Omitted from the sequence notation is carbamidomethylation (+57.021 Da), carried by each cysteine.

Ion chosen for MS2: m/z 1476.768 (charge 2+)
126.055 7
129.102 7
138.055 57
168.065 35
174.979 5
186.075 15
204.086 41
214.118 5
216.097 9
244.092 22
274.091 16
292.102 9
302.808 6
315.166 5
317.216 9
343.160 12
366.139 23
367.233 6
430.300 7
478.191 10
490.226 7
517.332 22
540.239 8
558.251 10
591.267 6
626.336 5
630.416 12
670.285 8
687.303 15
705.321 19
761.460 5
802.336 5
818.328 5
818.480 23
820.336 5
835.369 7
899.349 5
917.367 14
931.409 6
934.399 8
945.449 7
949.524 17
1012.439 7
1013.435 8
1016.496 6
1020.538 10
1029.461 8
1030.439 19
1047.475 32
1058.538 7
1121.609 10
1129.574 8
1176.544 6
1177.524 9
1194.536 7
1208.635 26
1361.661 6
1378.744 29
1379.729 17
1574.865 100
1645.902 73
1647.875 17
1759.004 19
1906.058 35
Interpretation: DQVNTFDNIFIAPVGISTAMGMISLGLK (99%)
Mods: none
Molecular formula: C132H214N32O40S2
Monoisotopic mass: 2951.5137 Da
Backbone bonds with an ion: 20 of 27
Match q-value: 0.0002
Species: Homo sapiens
Neutral mass: 2951.521 Da
Stretches of unproven order: D1-Q2, N4-T5, P13-V14, G15-I16, T18-A19, G26-K28
Annotated peaks:
129.102: y(1)-H2O
214.118: VN internal
216.097: a(2)
244.092: b(2)
315.166: a(3)
317.216: y(3)
343.160: b(3)
367.233: PVGI internal
430.300: y(4)
478.191: NTFD internal
490.226: FDNI internal
517.332: y(5)
540.239: b(5)-H2O
558.251: b(5)
630.416: y(6)
687.303: b(6)-H2O
705.321: b(6)
761.460: y(7)
802.336: b(7)-H2O
818.480: y(8)
820.336: b(7)
917.367: b(8)-NH3
934.399: b(8)
949.524: y(9)
1029.461: b(9)-H2O
1030.439: b(9)-NH3
1047.475: b(9)
1121.609: y(11)
1176.544: b(10)-H2O
1177.524: b(10)-NH3
1194.536: b(10)
1208.635: y(12)
1378.744: y(14)
1574.865: y(16)
1645.902: y(17)
1759.004: y(18)
1906.058: y(19)

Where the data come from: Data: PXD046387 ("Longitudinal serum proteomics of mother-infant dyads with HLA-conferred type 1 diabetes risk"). Origin (species): Homo sapiens. Serum proteomes were profiled longitudinally in mother-infant dyads with HLA-conferred type 1 diabetes susceptibility, where infants were weaned to extensively hydrolyzed or regular infant formula. Maternal samples were taken in pregnancy, at delivery and postpartum, and infant samples from cord blood onward, to study feeding effects, dyad correlations and perinatal and age-related changes. Experimental condition: material: serum; clinical group: HLA-conferred type 1 diabetes risk; time: time of delivery. The sample was digested using trypsin. Measured on Q Exactive HF (HCD).